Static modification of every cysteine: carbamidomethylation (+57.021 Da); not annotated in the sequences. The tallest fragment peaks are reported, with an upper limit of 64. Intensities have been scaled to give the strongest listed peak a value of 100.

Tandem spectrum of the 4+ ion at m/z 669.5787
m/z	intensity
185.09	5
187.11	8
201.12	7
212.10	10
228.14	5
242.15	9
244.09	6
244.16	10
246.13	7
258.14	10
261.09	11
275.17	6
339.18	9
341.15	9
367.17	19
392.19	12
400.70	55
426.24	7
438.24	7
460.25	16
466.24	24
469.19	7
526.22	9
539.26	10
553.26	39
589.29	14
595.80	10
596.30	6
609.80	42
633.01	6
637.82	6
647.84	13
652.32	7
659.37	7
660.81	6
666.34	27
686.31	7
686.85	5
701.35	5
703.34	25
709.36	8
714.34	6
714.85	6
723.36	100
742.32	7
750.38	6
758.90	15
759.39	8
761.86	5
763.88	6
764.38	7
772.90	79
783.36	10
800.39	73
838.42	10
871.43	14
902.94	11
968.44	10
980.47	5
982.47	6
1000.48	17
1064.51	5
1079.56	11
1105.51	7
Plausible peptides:
1. TAGHVGETSQHLINVMEAPNEGQQK (99%)
Precursor mass error: +3.3 ppm; Intensity explained: 77%; From protein: FERM domain-containing protein (tln-1, G5EGK1); Location: 671-695; Species: Caenorhabditis elegans; Order not shown by the fragments: T1-H4, G6-Q10, G22-Q23, Q24-K25
Ions assigned: b3-H2O at 212.10; int. IN at 228.14; int. NE at 244.09; y2-NH3 at 258.14; int. ME at 261.09; y2 at 275.17; a4 at 339.18; int. PNE at 341.15; b4 at 367.17; y7-NH3^2 at 392.19; y7^2 at 400.70; a5 at 438.24; y4 at 460.25; b5 at 466.24; int. PNEGQ at 526.22; b11^2 at 553.26; y5 at 589.29; b12^2 at 609.80; b13^2 at 666.34; y6-NH3 at 686.31; y6 at 703.34; b14-NH3^2 at 714.85; b14^2 at 723.36; b15-H2O^2 at 763.88; b15-NH3^2 at 764.38; b15^2 at 772.90; y7-NH3 at 783.36; y7 at 800.39; b16^2 at 838.42; y8 at 871.43; b17^2 at 902.94; b10 at 968.44; y9-H2O at 982.47; y9 at 1000.48; b11 at 1105.51

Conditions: The study covers Caenorhabditis elegans and Homo sapiens. The protease used was trypsin. Fragment spectra were generated by HCD and measured on Q Exactive HF.